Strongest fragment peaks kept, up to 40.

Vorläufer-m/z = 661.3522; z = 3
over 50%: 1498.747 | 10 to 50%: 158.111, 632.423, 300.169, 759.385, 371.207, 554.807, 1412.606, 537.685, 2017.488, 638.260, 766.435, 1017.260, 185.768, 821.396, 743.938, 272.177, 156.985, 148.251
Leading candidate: LWALPQC[Carbamidomethyl]QLLGVFSGHR
Est. probability: 0.90
PTMs: carbamidomethylation on C7
Theoretical neutral mass: 1981.0356 Da
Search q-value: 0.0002
From protein: Transducin beta-like protein 3 (TBL3, Q12788)
Protein positions: 505-521
Organism: Homo sapiens
Peak labels: 759.385 -> y7, 1498.747 -> y13, 300.169 -> b2 +LW, 371.207 -> b3 +A, 272.177 -> a2

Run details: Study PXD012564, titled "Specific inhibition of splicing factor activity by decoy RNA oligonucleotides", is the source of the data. The sample was prepared from Homo sapiens. enzyme=trypsin. Spectra were acquired on Q Exactive. Fragments with a clear isotope pattern were recalculated as singly charged ions.